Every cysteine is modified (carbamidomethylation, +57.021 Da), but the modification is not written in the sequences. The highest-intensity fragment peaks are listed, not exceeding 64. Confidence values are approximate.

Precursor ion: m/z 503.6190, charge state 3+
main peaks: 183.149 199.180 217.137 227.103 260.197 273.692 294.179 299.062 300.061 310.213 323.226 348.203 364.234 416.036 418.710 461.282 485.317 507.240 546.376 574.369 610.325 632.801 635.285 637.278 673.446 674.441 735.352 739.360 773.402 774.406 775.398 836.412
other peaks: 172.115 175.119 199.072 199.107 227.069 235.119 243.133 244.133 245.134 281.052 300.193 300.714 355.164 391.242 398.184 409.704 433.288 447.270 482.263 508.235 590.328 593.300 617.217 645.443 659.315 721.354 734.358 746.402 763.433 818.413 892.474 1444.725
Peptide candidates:
1) LLHPIVPEQSTFK (0.99)
Modifications: none
Formula: C71H113N17O19
Monoisotopic mass: 1507.8399 Da
Precursor error: -3.1 ppm
Intensity explained: 51%
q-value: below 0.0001
Precursor neutral mass: 1507.835 Da
Residues the ladder does not order: L1-H3, S10-T11, F12-K13
Assignments:
* 199.107 = internal PE-CO
* 199.180 = a2+
* 227.103 = internal PE
* 235.119 = internal HP
* 294.179 = y2+
* 310.213 = internal PIV
* 348.203 = internal LHP
* 364.234 = b3+
* 409.704 = y7-H2O++
* 418.710 = y7++
* 433.288 = a4+
* 447.270 = internal HPIV
* 461.282 = b4+
* 482.263 = y4+
* 546.376 = a5+
* 574.369 = b5+
* 593.300 = y5-NH3+
* 610.325 = y5+
* 645.443 = a6+
* 673.446 = b6+
* 721.354 = y6-H2O+
* 739.360 = y6+
* 818.413 = y7-H2O+
* 836.412 = y7+

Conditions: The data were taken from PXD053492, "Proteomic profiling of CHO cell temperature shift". organism=Cricetulus griseus. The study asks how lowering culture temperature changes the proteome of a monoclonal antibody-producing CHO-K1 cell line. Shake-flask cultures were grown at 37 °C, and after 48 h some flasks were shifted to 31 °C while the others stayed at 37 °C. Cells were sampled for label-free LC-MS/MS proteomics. Experimental condition: strain: CHO-K1 (monoclonal antibody producing); material: cells; medium: SFM-II; treatment: 37 °C (no shift). The digesting enzyme was trypsin. The instrument in this experiment was Orbitrap Eclipse; ions were fragmented by HCD.